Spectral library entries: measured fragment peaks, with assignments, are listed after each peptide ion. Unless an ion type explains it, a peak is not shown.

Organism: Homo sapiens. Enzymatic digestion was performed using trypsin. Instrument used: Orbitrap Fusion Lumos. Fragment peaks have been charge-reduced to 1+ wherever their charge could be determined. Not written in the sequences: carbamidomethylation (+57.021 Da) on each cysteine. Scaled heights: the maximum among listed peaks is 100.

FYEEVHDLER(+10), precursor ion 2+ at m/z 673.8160
136.076  11 (immonium Y)
185.128  5 (y1)
283.144  12 (a2)
311.139  5 (b2)
440.183  4 (b3)
542.280  3 (y4)
664.809  3 (prec-18(2+))
679.341  16 (y5)
778.407  6 (y6)
907.456  11 (y7)
1036.494  31 (y8)
1199.553  10 (y9)
1346.629  100 (prec)
Match confidence: near certain

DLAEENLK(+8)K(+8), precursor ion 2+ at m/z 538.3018
137.116  3 (y1-18)
155.127  4 (y1)
201.123  63 (a2)
229.118  24 (b2)
291.236  4 (y2)
300.153  8 (b3)
518.363  4 (y4)
529.297  4 (prec-18(2+))
647.406  12 (y5)
758.435  4 (y6-18)
776.449  27 (y6)
829.467  5 (y7-18)
847.486  100 (y7)
960.570  9 (y8)
1075.599  70 (prec)
Match confidence: near certain

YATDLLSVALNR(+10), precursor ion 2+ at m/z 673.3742
136.076  22 (immonium Y)
207.113  29 (a2)
235.107  21 (b2)
299.171  4 (y2)
330.166  5 (internal TDL)
433.171  5 (b4-18)
451.181  9 (b4)
483.292  23 (y4)
536.271  8 (a5)
564.266  9 (b5)
582.360  17 (y5)
669.392  100 (y6)
782.476  88 (y7)
895.560  29 (y8)
1010.587  22 (y9)
1111.635  60 (y10)
1182.666  9 (y11)
Match confidence: near certain